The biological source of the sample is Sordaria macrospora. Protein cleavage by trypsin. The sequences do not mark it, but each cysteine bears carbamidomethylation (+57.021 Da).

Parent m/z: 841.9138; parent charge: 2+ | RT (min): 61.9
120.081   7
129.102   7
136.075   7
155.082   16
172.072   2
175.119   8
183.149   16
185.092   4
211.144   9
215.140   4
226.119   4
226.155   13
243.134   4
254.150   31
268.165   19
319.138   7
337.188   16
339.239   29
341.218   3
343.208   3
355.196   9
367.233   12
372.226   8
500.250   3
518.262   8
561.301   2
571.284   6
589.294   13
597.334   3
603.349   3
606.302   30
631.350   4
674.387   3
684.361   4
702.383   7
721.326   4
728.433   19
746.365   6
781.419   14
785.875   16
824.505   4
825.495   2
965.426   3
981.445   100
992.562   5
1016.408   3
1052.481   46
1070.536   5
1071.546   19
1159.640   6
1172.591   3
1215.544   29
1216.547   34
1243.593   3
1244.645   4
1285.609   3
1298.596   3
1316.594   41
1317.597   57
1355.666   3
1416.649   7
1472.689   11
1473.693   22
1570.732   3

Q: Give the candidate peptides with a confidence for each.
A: LPGVTYAPYDLTGCR, 99%

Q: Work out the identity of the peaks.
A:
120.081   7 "n/a"
129.102   7 "n/a"
136.075   7 "imm(Y)"
155.082   16 "int. PG"
172.072   2 "n/a"
175.119   8 "y(1)"
183.149   16 "a(2)"
185.092   4 "n/a"
211.144   9 "b(2)"
215.140   4 "int. LT"
226.119   4 "n/a"
226.155   13 "n/a"
243.134   4 "n/a"
254.150   31 "int. PGV"
268.165   19 "b(3)"
319.138   7 "n/a"
337.188   16 "n/a"
339.239   29 "a(4)"
341.218   3 "n/a"
343.208   3 "n/a"
355.196   9 "int. PGVT"
367.233   12 "b(4)"
372.226   8 "n/a"
500.250   3 "n/a"
518.262   8 "int. PGVTY"
561.301   2 "n/a"
571.284   6 "n/a"
589.294   13 "int. PGVTYA"
597.334   3 "n/a"
603.349   3 "a(6)"
606.302   30 "y(5)"
631.350   4 "b(6)"
674.387   3 "a(7)"
684.361   4 "n/a"
702.383   7 "b(7)"
721.326   4 "y(6)"
728.433   19 "n/a"
746.365   6 "n/a"
781.419   14 "b(8)-H2O"
785.875   16 "n/a"
824.505   4 "n/a"
825.495   2 "n/a"
965.426   3 "n/a"
981.445   100 "y(8)"
992.562   5 "n/a"
1016.408   3 "n/a"
1052.481   46 "y(9)"
1070.536   5 "n/a"
1071.546   19 "n/a"
1159.640   6 "n/a"
1172.591   3 "b(11)-H2O"
1215.544   29 "y(10)"
1216.547   34 "y(10)+i"
1243.593   3 "n/a"
1244.645   4 "n/a"
1285.609   3 "n/a"
1298.596   3 "n/a"
1316.594   41 "y(11)"
1317.597   57 "y(11)+i"
1355.666   3 "n/a"
1416.649   7 "n/a"
1472.689   11 "y(13)"
1473.693   22 "n/a"
1570.732   3 "n/a"